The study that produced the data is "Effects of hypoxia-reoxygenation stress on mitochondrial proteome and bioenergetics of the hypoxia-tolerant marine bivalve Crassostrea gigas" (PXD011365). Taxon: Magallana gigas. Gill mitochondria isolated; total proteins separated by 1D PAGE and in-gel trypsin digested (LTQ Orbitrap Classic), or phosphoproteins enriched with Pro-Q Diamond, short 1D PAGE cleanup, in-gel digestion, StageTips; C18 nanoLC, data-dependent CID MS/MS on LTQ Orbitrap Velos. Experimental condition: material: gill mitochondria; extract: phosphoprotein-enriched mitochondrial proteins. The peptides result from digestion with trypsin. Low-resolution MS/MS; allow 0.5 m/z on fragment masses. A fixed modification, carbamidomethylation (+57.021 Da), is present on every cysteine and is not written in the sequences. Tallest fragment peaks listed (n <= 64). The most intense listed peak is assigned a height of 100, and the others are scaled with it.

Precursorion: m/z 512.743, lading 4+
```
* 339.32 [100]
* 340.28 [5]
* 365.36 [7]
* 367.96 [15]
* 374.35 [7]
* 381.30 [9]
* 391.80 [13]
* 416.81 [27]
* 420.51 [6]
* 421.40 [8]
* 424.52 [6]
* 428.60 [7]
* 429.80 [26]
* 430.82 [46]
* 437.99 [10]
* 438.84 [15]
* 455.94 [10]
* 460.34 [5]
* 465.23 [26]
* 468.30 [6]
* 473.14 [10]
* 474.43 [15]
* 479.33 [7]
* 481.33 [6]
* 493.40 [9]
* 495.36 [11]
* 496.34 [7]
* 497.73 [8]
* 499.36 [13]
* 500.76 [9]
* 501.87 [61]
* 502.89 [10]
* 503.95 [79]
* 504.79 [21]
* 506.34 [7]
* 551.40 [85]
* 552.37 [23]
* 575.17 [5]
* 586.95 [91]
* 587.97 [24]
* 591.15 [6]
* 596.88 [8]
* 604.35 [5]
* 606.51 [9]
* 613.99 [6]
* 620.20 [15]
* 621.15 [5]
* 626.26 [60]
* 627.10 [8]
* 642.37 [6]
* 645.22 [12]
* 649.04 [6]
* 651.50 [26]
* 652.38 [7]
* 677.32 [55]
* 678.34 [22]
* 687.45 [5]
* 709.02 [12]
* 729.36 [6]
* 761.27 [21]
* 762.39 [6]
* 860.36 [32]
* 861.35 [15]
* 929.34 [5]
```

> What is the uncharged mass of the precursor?
2046.943 Da [(m/z − 1.00728) × 4].

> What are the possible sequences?
DGSRTDDEAVQREEEAIK (confidence 0.99)

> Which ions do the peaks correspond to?
y4 at 460.34 | y8^2 at 501.87 | y9^2 at 551.40 | y10^2 at 586.95 | y10^3 at 391.80 | y11^2 at 651.50 | y12^2 at 709.02 | y12^3 at 473.14 | y16^3 at 626.26 | y17^3 at 645.22 | b8^2 at 438.84 | b9^2 at 474.43 | b7-H2O at 729.36 | b9-H2O^2 at 465.23

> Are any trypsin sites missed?
2: after R4 and R12.

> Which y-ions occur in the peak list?
y4, y8, y9, y10, y11, y12, y16 and y17.

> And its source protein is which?
Histidine kinase/HSP90-like ATPase domain-containing protein (A0A8W8LXQ1), residues 40 to 57 (not unique: other genes encoding it, 1).